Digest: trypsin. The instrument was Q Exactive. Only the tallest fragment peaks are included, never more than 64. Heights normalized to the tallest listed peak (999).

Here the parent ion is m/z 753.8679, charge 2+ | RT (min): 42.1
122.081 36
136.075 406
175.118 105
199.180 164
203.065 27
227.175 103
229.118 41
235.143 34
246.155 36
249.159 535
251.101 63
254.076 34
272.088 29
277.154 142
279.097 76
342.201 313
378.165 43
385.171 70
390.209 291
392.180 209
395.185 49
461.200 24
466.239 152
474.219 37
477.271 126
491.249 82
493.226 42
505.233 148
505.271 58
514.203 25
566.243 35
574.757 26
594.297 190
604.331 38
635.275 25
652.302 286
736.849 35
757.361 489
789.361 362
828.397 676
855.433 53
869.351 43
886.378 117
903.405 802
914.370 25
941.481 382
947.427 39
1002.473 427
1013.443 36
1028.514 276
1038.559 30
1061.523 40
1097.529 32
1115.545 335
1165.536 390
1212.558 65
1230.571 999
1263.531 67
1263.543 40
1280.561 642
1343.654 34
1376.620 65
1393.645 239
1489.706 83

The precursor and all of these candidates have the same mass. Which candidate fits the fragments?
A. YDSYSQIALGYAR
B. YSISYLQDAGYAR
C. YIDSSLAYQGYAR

C (YIDSSLAYQGYAR).

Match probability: 99%
Annotated peaks: {"136.075": "imm. Y", "175.118": "y1", "203.065": "DS internal", "229.118": "ID internal", "246.155": "y2", "249.159": "a2", "277.154": "b2", "392.180": "b3", "461.200": "b4-H2O", "466.239": "y4", "566.243": "b5", "594.297": "y5", "757.361": "y6", "828.397": "y7", "941.481": "y8", "1028.514": "y9", "1097.529": "y10-H2O", "1115.545": "y10", "1212.558": "y11-H2O", "1230.571": "y11", "1343.654": "y12"}